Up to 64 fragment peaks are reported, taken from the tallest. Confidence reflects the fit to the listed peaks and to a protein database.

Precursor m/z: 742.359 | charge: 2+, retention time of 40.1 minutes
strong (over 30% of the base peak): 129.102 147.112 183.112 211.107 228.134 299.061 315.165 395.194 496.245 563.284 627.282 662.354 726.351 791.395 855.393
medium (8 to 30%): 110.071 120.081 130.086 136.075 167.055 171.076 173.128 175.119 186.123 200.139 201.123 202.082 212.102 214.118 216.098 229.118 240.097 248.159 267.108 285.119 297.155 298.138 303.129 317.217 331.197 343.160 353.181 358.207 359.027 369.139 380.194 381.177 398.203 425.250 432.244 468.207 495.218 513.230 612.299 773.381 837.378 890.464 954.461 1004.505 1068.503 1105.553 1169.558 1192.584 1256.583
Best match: LNSTNVEVMTM[+15.9949]TK (confident, 99%)
Modifications: oxidation on M11; Molecular formula: C60H106N16O23S2; Calculated monoisotopic mass: 1482.7058 Da; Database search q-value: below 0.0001; Taxon: Drosophila melanogaster; Observed mass: 1482.703 Da; Order taken from the database: L1-N2
What each peak is:
129.102	y1-18
130.086	y1-17
147.112	y1
186.123	int(NV-28)
200.139	a2
201.123	int(VE-28)
202.082	int(NS)
211.107	b2-17
214.118	int(NV)
216.098	int(TN)
228.134	b2
229.118	int(VE)
248.159	y2
285.119	int(NST-18)
297.155	b3-18
298.138	b3-17
303.129	int(NST)
315.165	b3
331.197	y3-64
343.160	int(NVE)
395.194	y3
398.203	b4-18
432.244	y4-64
496.245	y4
513.230	b5-17
563.284	y5-64
612.299	b6-17
627.282	y5
662.354	y6-64
726.351	y6
791.395	y7-64
837.378	y7-18
855.393	y7
890.464	y8-64
954.461	y8
1004.505	y9-64
1068.503	y9
1105.553	y10-64
1169.558	y10
1192.584	y11-64
1256.583	y11

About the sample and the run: The biological source of the sample is Drosophila melanogaster. Protein digestion was performed with trypsin. Note that the data were acquired on Q Exactive with HCD fragmentation.